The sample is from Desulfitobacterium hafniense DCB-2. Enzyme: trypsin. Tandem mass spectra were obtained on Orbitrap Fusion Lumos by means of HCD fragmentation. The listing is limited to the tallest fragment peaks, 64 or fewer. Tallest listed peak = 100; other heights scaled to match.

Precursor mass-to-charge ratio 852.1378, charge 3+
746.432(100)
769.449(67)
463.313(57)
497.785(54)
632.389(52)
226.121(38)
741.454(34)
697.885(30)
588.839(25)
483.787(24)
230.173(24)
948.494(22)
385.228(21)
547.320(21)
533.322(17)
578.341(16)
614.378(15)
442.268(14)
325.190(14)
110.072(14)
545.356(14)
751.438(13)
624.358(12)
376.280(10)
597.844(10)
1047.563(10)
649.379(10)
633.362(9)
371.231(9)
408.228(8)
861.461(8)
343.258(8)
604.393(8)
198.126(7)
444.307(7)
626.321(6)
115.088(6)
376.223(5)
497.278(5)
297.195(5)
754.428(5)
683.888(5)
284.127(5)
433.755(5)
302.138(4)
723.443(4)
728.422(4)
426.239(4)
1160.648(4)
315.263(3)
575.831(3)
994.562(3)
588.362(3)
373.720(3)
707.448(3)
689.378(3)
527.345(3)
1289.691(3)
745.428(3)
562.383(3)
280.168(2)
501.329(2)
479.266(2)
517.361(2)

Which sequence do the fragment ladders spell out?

The precursor appears at m/z 852.1378 with charge 3+; its neutral mass is 2553.392 Da.

y series read C-terminus first; origin at water plus a proton (19.018):
y1 376.280: +357.262 = K(+229.16)
y2 463.313: +87.033 = S
y3 578.341: +115.028 = D
y4 649.379: +71.038 = A
y5 746.432: +97.053 = P
y6 861.461: +115.029 = D
y7 948.494: +87.033 = S
y8 1047.563: +99.069 = V
y9 1160.648: +113.085 = L/I
y10 1289.691: +129.043 = E
Last y -> MH+ (whole peptide): 1264.71 = a gap, left open

b ions: N-terminus first, starting mass one proton (1.007):
b1 343.258: +342.251 = L/I with the terminal +229.16
b2 444.307: +101.049 = T
b3 545.356: +101.049 = T
b4 632.389: +87.033 = S
b5 769.449: +137.060 = H
b7 994.562: +225.113 = a gap that could be P + Q

Across the two ladders, b 994.562 to the complement of y 1289.691: 271.15 = a gap, left open

Sequence with mass gaps: [TMT6plex]-LTTSH[225.113 Da][271.15 Da]ELVSDPADSK[TMT6plex]. L is written for L/I.

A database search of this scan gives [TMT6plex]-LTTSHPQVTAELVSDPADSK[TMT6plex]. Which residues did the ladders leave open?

- PQ: calculated 225.111, observed 225.113
- VTA: calculated 271.153, observed 271.15
The whole peptide comes to 2553.369 Da, against 2553.392 measured.

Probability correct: 0.99
What each peak is: 376.280 is y1, 463.313 is y2, 578.341 is y3, 649.379 is y4, 325.190 is y4 2+, 746.432 is y5, 373.720 is y5 2+, 861.461 is y6, 948.494 is y7, 1047.563 is y8, 1160.648 is y9, 1289.691 is y10, 343.258 is b1, 444.307 is b2, 545.356 is b3, 632.389 is b4, 769.449 is b5, 385.228 is b5 2+, 433.755 is b6 2+, 994.562 is b7, 497.785 is b7 2+, 547.320 is b8 2+, 597.844 is b9 2+, 633.362 is b10 2+, 697.885 is b11 2+, 754.428 is b12 2+, 728.422 is y5-H2O, 527.345 is b3-H2O, 614.378 is b4-H2O, 751.438 is b5-H2O, 376.223 is b5-H2O 2+, 588.839 is b9-H2O 2+, 624.358 is b10-H2O 2+, 689.378 is b11-NH3 2+, 745.428 is b12-H2O 2+, 315.263 is a1, 517.361 is a3, 604.393 is a4, 741.454 is a5, 198.126 is internal PQ-CO, 226.121 is internal PQ, 284.127 is internal DPA, 302.138 is internal TAE, 426.239 is internal PQVT, 497.278 is internal PQVTA, 626.321 is internal PQVTAE, 110.072 is Imm-H, 230.173 is whole tag